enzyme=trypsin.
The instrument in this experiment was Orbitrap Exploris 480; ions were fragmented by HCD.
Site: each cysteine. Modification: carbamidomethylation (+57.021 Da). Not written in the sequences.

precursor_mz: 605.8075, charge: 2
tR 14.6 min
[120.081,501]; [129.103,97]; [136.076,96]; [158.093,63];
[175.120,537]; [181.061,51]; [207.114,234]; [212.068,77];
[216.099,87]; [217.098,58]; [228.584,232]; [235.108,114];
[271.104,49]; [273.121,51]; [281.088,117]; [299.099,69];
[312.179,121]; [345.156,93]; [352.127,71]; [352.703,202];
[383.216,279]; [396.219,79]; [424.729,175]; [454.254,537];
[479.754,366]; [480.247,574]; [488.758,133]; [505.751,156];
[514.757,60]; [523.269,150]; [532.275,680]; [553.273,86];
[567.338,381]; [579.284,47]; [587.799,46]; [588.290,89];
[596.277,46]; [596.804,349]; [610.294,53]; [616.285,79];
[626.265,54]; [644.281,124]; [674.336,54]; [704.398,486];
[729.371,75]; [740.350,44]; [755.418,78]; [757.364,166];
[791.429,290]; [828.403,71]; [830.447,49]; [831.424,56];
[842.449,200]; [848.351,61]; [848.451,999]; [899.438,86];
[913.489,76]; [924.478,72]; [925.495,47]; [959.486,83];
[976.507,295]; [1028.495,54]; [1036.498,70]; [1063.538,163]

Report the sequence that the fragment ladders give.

The precursor appears at m/z 605.8075 with charge 2+; its neutral mass is 1209.600 Da.

y series read C-terminus first; origin at water plus a proton (19.018):
y1 175.120: +156.102 = R
y2 312.179: +137.059 = H
y3 383.216: +71.037 = A
y4 454.254: +71.038 = A
y5 567.338: +113.084 = L/I
y6 704.398: +137.060 = H
y7 791.429: +87.031 = S
y8 848.451: +57.022 = G
y9 976.507: +128.056 = Q
y10 1063.538: +87.031 = S
Mass difference, last y ion to MH+: 147.07 = F

b series read N-terminus first; origin at a proton (1.007):
b2 235.108: +234.101 = possibly A + Y, or F + S, or H + P (order not shown)
b(n) 644.281: +409.173 = a gap, not read here
b(n) 757.364: +113.083 = L/I
b(n) 828.403: +71.039 = A
b(n) 899.438: +71.035 = A
b(n) 1036.498: +137.060 = H
Delta mass, final b ion to full peptide (MH+ minus water): 156.10 = R

The sequence assigned to this spectrum is FSQGSHLAAHR, and its computed mass is 1209.600 Da. The ladders do not distinguish L from I.

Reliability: confident
Fragment annotation: imm(F) (120.081), y1-NH3 (158.093), y1 (175.120), a2 (207.114), int SQ (216.099), b2-H2O (217.098), b2 (235.108), int SQG (273.121), y2 (312.179), b3-H2O (345.156), y6 2+ (352.703), y3 (383.216), y7 2+ (396.219), y8 2+ (424.729), y4 (454.254), y9-H2O 2+ (479.754), y9-NH3 2+ (480.247), y9 2+ (488.758), y10-H2O 2+ (523.269), y10 2+ (532.275), y5 (567.338), prec-H2O 2+ (596.804), a6 (616.285), b6-H2O (626.265), b6 (644.281), y6 (704.398), a7 (729.371), b7 (757.364), y7 (791.429), b8 (828.403), y8-H2O (830.447), y8-NH3 (831.424), y8 (848.451), b9 (899.438), y9-NH3 (959.486), y9 (976.507), b10 (1036.498), y10 (1063.538)